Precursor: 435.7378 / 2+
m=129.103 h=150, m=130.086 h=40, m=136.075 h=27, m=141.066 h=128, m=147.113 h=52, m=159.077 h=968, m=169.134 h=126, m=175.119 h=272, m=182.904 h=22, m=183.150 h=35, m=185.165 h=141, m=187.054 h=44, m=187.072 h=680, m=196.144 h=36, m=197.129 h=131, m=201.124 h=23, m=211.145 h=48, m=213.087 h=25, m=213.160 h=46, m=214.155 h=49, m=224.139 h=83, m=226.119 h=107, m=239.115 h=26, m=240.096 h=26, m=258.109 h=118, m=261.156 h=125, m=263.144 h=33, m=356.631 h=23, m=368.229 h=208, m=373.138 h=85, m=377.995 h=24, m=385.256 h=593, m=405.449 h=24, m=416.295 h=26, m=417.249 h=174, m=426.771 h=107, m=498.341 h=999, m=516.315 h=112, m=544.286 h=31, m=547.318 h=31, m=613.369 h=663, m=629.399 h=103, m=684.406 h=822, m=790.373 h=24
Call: DAADLPLR
Probability: 0.98
Other candidates: none in contention
Elemental formula: C37H63N11O13; Theoretical neutral mass: 869.4607 Da; Matched intensity: 73%; Protein: Calsyntenin-1 (LOC113495942, A0A7E5VQW4); Species: Trichoplusia ni; Residues whose order the peaks leave open: D1-A2, P6-L7
Assignments:
159.08: a2+
175.12: y1+
183.15: LP-CO internal
187.07: b2+
211.15: LP internal
240.10: b3-H2O+
258.11: b3+
368.23: y3-NH3+
373.14: b4+
385.26: y3+
498.34: y4+
613.37: y5+
684.41: y6+

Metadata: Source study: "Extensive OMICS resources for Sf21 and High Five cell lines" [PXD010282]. The study covers Spodoptera frugiperda and Trichoplusia ni. The sample: strain: High Five; material: cells; extract: tryptic peptides, high pH reversed-phase prefractionated; method: MaxQuant Andromeda peak list, HCD FTMS. Proteins were proteolysed with trypsin. Charge deconvolution was applied to those fragments whose charge was readable.